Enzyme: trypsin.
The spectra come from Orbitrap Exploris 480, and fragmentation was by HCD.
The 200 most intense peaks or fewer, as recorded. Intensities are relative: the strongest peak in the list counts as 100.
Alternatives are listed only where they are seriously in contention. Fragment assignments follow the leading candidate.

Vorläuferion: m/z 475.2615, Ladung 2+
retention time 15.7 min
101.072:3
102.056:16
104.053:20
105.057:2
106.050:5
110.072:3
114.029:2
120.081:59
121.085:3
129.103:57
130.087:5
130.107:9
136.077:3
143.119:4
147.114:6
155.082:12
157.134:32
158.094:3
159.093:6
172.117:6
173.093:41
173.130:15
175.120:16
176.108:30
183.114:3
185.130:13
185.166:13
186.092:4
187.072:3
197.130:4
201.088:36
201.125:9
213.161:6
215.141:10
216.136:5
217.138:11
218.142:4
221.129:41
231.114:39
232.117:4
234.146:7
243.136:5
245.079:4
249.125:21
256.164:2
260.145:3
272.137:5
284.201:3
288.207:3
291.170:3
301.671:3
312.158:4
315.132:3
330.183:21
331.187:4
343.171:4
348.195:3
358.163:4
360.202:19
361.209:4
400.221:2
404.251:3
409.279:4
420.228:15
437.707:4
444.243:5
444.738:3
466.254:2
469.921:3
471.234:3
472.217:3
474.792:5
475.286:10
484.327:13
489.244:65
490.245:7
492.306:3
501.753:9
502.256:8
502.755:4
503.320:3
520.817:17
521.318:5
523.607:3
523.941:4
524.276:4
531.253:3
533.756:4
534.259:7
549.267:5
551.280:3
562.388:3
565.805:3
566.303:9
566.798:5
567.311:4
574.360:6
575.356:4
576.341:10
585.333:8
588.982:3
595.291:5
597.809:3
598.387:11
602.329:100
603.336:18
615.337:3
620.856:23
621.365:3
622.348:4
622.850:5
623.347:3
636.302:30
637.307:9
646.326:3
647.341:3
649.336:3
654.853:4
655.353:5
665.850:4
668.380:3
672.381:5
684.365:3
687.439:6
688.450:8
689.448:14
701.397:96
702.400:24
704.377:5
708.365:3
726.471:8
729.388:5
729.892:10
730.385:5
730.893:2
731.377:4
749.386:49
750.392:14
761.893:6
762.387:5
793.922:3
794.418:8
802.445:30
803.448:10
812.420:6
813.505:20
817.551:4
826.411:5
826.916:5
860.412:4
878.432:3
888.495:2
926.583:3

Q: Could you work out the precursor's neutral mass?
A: By the relation M = (m/z − 1.00728) × 2, M is 948.508 Da.

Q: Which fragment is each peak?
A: 175.120 y1, 360.202 y3, 489.244 y4, 602.329 y5, 301.671 y5++, 701.397 y6, 802.445 y7, 249.125 b2, 348.195 b3, 158.094 y1-NH3, 272.137 y2-NH3, 343.171 y3-NH3, 471.234 y4-H2O, 472.217 y4-NH3, 684.365 y6-NH3, 231.114 b2-H2O, 330.183 b3-H2O, 221.129 a2, 466.254 precursor-H2O++, 315.132 internal EAN, 102.056 imm. E, 120.081 imm. F, 121.085 imm. F iso1, 232.117 b2-H2O iso1, 331.187 b3-H2O iso1, 490.245 y4 iso1, 603.336 y5 iso1, 702.400 y6 iso1, 803.448 y7 iso1

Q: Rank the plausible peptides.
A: FTVIEANR, 99%
Probably mixed in: MKIAVLSGK, 2+, precursor 473.79. Ions: 147.114 y1, 260.145 b2, 291.170 y3, 404.251 y4, 503.320 y5, 574.360 y6, 687.439 y7